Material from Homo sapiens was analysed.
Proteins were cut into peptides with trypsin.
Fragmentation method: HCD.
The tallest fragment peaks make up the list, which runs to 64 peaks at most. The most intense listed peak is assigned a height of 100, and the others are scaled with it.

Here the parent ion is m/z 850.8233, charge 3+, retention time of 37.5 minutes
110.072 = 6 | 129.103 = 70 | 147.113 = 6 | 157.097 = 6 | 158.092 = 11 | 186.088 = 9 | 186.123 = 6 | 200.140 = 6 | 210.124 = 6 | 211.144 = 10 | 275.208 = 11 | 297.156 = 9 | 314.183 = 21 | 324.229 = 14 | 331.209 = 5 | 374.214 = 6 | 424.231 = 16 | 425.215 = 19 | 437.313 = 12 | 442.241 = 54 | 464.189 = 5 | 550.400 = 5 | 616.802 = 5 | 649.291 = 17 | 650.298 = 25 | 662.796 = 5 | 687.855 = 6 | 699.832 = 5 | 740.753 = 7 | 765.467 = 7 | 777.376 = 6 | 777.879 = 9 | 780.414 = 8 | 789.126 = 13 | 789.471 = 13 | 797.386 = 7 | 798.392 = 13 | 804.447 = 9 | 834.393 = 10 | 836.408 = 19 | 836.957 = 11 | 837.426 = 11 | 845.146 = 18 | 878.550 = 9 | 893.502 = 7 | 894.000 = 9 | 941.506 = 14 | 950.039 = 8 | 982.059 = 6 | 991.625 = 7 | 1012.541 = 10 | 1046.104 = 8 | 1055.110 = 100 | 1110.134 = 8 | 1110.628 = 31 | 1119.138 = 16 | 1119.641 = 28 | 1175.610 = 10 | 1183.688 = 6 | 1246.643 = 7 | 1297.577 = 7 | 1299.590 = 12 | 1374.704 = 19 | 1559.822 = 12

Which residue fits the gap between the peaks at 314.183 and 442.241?
The spacing comes out at 128.058. That corresponds to glutamine (Q), residue mass 128.059.

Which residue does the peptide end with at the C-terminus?
The residue is lysine (K).

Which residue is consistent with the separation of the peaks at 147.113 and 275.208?
The spacing comes out at 128.095. That corresponds to lysine (K), residue mass 128.095.

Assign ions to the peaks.
- 1055.110: y20++
- 129.103: y1-H2O+
- 442.241: b4+
- 1110.628: y21-NH3++
- 1119.641: y21++ 13C
- 314.183: b3+
- 425.215: b4-NH3+
- 1374.704: y13+
- 845.146: parent-NH3+++
- 1119.138: y21++
- 424.231: b4-H2O+
- 324.229: int PLL
- 941.506: y8+
- 789.126: y22+++
- 437.313: int PLLI
- 1559.822: y15+
- 836.957: y16++
- 275.208: y2+
- 158.092: a2+
- 1175.610: y10+
- 211.144: int PL
- 1012.541: y9+
- 894.000: y17++ 13C
- 804.447: y7+
- 186.088: b2+
- 297.156: b3-NH3+
- 878.550: b8+
- 780.414: y15++
- 1110.134: y21-H2O++
- 950.039: y18++
- 1046.104: y20-H2O++
- 893.502: y17++
- 1246.643: y11+
- 991.625: b9+
- 765.467: b7+
- 147.113: y1+
- 186.123: int GK
- 687.855: y13++
- 110.072: immonium H
- 200.140: int AK
- 550.400: int PLLII

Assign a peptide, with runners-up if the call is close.
1. NAKQPLLIIGKGAAYAHAEESIKK, confident, 99%